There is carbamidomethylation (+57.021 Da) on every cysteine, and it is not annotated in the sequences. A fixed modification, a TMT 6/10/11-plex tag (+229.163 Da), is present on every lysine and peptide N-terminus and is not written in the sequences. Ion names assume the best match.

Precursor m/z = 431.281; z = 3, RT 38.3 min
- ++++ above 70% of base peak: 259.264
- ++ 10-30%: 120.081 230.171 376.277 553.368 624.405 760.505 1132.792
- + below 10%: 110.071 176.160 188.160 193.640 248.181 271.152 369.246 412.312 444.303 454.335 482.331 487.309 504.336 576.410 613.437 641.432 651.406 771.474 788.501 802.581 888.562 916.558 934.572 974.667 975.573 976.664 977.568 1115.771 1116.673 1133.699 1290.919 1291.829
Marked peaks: 376.28 is y1 +K, 504.34 is y2 +Q, 651.41 is y3 +F, 193.64 is b1^2 +R, 641.43 is b4 +IAA, 788.50 is b5 +F, 916.56 is b6 +Q, 487.31 is y2-NH3, 482.33 is b2-NH3, 553.37 is b3-NH3, 624.41 is b4-NH3, 771.47 is b5-NH3, 613.44 is a4, 760.51 is a5, 888.56 is a6, 1291.83 is prec, 120.08 is immonium F, 230.17 is intact tag
Possible peptides:
- RIAAFQK [very high]
Chemical formula: C54[13C]8H104N14[15N]2O13
Calculated mass: 1290.8178 Da
Backbone bonds with an ion: 4 of 6
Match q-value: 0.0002
Source protein: Aminopeptidase AmpS (ampS, P39762)
Taxon: Bacillus subtilis
Measured neutral mass: 1290.821 Da

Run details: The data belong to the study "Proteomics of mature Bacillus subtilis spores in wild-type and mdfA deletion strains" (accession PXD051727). The biological source of the sample is Bacillus subtilis PY79. Recorded for this sample: strain: PY79; material: mature spores; extract: high pH reversed-phase peptide fraction; fraction: 8. The digest was prepared with trypsin. The peptides were measured on Orbitrap Fusion.